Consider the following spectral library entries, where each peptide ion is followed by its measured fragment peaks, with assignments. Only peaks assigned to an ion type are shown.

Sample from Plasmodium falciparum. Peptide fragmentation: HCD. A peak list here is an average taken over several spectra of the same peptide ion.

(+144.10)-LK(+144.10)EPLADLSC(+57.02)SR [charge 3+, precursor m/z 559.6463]
(145.109, 52) (tag ion)
(158.092, 8) (y1-NH3)
(175.119, 22) (y1)
(183.150, 10) (int(PL-CO))
(201.123, 2) (int(LS))
(211.144, 2) (int(PL))
(230.199, 9) (a1)
(245.124, 7) (y2-NH3)
(258.194, 11) (b1)
(262.151, 9) (y2)
(265.699, 24) (b2^2)
(330.220, 100) (b3^2)
(378.747, 97) (b4^2)
(397.209, 5) (int(PLAD))
(402.247, 20) (int(K(+144.10)E))
(405.155, 6) (y3-NH3)
(422.182, 12) (y3)
(435.289, 54) (b5^2)
(470.808, 23) (b6^2)
(492.188, 6) (y4-NH3)
(499.300, 8) (int(K(+144.10)EP))
(509.214, 58) (y4)
(528.321, 88) (b7^2)
(530.391, 9) (b2)
(553.644, 15) (p-H2O^3)
(584.864, 6) (b8^2)
(605.274, 3) (y5-NH3)
(612.385, 14) (int(K(+144.10)EPL))
(622.298, 74) (y5)
(628.379, 3) (b9^2)
(631.436, 10) (a3)
(659.434, 23) (b3)
(710.374, 9) (y11^2)
(720.303, 3) (y6-NH3)
(737.326, 49) (y6)
(808.363, 63) (y7)
(869.569, 3) (b5)
(921.447, 11) (y8)
(1018.500, 27) (y9)
(1055.637, 4) (b7)
Est. probability: 99%